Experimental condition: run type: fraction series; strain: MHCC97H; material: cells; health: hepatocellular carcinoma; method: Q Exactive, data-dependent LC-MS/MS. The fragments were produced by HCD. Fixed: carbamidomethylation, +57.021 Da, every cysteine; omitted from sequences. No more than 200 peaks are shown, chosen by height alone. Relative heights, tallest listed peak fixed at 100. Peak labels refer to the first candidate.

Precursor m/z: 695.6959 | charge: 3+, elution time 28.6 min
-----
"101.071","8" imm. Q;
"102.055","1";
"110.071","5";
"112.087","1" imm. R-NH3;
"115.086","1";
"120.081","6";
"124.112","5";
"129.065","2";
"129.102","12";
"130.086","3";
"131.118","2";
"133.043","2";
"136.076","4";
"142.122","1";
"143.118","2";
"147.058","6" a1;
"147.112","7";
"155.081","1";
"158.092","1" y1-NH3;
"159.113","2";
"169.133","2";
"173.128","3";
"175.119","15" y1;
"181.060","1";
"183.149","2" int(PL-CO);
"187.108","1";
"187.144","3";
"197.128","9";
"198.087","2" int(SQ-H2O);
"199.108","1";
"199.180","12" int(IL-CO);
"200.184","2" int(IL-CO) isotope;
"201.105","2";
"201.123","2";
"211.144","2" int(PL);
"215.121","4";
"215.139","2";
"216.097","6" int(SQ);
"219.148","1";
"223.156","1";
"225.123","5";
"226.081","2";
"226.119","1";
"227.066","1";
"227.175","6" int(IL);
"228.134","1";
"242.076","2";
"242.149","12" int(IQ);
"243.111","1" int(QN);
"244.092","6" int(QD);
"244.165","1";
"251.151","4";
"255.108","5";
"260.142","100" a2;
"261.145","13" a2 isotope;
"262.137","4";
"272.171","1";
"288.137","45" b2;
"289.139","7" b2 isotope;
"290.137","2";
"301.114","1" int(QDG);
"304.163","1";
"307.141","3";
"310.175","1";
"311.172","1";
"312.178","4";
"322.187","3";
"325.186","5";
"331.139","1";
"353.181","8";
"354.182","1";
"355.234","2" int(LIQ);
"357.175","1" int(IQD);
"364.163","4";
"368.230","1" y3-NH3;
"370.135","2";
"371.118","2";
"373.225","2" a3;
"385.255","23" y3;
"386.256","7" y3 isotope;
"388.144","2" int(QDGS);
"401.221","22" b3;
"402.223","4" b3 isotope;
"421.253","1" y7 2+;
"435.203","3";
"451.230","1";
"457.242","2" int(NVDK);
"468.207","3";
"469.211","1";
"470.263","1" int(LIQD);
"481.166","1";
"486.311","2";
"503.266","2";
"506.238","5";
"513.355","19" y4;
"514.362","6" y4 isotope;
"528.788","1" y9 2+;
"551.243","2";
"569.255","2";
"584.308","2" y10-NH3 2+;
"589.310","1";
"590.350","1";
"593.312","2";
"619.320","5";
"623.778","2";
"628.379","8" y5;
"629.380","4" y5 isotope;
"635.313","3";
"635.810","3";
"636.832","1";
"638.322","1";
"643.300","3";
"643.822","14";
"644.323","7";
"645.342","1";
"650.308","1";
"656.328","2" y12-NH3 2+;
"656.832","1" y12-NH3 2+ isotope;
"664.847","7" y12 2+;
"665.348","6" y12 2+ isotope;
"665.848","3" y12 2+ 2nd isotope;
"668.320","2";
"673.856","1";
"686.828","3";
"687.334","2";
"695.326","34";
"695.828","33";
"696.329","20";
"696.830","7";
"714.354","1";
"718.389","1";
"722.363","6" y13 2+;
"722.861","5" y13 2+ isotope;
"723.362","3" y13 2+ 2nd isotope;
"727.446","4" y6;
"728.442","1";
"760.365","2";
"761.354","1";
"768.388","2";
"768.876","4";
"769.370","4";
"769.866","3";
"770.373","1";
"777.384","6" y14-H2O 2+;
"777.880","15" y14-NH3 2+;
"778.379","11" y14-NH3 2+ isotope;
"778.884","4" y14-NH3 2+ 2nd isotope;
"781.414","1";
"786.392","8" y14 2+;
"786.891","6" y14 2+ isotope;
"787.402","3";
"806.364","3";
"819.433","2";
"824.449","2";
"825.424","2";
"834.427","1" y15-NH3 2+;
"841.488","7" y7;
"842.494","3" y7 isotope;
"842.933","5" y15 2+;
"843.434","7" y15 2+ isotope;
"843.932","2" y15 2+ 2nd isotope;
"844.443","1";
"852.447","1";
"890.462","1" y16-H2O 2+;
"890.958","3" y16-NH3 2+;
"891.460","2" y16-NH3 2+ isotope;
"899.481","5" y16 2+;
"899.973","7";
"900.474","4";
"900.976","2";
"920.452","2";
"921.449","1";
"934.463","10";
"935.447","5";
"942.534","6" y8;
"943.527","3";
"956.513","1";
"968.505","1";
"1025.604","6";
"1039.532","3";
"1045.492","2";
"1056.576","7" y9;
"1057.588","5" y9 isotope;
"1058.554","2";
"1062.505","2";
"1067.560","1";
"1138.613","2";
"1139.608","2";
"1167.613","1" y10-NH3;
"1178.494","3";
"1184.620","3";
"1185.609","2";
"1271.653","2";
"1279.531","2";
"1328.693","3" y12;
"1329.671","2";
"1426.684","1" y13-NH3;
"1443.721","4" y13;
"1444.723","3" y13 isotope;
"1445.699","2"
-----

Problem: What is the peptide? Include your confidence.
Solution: [+43.0058]-MILIQDGSQNTNVDKPLR
P(correct): 99%
Alternative assignments: none found

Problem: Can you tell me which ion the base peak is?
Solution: The ion observed at m/z 260.142 is a2. It represents the first 2 residues (MI), charge 1+, minus CO.

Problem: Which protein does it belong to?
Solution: Far upstream element-binding protein 2 (KHSRP, Q92945), residues 267 to 284.

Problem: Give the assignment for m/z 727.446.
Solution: Peak at m/z 727.446, assigned y6: the last 6 residues (VDKPLR), charge 1+.